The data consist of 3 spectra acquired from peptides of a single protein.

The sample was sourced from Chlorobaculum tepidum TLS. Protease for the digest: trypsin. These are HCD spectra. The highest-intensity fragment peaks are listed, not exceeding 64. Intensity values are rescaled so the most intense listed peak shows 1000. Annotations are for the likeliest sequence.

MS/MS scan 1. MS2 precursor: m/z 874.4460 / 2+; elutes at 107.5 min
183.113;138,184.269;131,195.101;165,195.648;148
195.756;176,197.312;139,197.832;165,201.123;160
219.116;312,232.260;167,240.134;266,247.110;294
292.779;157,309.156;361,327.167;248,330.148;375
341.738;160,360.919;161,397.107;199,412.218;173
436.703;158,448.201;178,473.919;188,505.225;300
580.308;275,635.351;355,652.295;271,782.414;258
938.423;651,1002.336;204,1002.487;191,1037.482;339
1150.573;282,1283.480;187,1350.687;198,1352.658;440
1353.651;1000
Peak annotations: y9+ at 938.423 | b4-H2O+ at 309.156 | y10+ at 1037.482 | y5+ at 505.225 | y11+ at 1150.573 | b7-H2O+ at 580.308 | y6+ at 652.295 | b3+ at 240.134 | b4+ at 327.167 | y13+ at 1350.687 | y4+ at 448.201
Best hit: PAASATVLVGTQFGDEGK 0.99

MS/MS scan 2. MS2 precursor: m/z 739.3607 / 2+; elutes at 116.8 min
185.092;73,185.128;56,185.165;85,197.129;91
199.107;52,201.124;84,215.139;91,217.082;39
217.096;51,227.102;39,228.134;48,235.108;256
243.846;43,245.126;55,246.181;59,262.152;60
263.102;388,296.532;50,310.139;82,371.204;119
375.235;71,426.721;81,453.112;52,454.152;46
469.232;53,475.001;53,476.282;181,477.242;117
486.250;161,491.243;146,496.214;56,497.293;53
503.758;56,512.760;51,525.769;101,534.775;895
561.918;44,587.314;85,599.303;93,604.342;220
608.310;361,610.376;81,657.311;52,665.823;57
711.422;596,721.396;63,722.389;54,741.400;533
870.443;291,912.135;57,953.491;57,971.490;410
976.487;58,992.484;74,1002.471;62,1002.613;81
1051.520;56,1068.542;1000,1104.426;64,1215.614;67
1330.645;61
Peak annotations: y9+ at 1068.542 | y9++ at 534.775 | y6+ at 741.400 | y8+ at 971.490 | b2+ at 263.102 | y10++ at 608.310 | y7+ at 870.443 | a2+ at 235.108 | y5+ at 604.342 | y4+ at 476.282 | y8++ at 486.250 | y6++ at 371.204 | y8-H2O++ at 477.242 | y9-H2O++ at 525.769 | y10-H2O++ at 599.303 | int(TL-H2O) at 197.129 | int(TL) at 215.139 | y5-NH3+ at 587.314 | int(LS) at 201.124 | y7-H2O++ at 426.721 | y3+ at 375.235 | y10+ at 1215.614 | y11+ at 1330.645 | y2+ at 262.152 | y11++ at 665.823 | int(TEHQ) at 496.214 | y9-NH3+ at 1051.520 | y2-NH3+ at 245.126 | int(PT) at 199.107 | y11-NH3++ at 657.311
Best hit: FDFPTEHQTLSR 0.99

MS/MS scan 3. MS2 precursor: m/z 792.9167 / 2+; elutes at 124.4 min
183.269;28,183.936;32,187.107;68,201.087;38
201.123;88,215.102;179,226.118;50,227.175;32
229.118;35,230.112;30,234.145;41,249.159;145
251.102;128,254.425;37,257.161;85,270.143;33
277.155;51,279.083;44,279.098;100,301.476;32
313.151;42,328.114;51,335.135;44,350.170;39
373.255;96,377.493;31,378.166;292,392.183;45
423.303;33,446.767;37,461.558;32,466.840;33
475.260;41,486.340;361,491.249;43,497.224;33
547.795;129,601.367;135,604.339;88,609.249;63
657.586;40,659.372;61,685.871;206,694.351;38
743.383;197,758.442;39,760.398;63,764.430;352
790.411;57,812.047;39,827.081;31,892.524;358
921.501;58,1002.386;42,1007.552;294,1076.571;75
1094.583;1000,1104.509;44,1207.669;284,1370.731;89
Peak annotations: y9+ at 1094.583 | y4+ at 486.340 | y7+ at 892.524 | y6+ at 764.430 | y8+ at 1007.552 | b3+ at 378.166 | y10+ at 1207.669 | y11++ at 685.871 | y12++ at 743.383 | b2+ at 215.102 | int(YL-CO) at 249.159 | y5+ at 601.367 | y9++ at 547.795 | int(DY-CO) at 251.102 | int(DY) at 279.098 | y3+ at 373.255 | y11+ at 1370.731 | y10++ at 604.339 | int(LS) at 201.123 | y2-NH3+ at 257.161 | y9-H2O+ at 1076.571 | a2+ at 187.107 | int(YL) at 277.155 | int(DYL) at 392.183 | b4+ at 491.249 | a3+ at 350.170 | y7++ at 446.767 | int(DI) at 229.118
Best hit: VDYLSDKYDIVVR 0.99

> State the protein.
Adenylosuccinate synthetase (purA, Q8KAK6).

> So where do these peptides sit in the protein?
PAASATVLVGTQFGDEGK (9-26), VDYLSDKYDIVVR (30-42), FDFPTEHQTLSR (366-377).

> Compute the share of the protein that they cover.
They cover 10% of the protein, 43 of its 435 residues.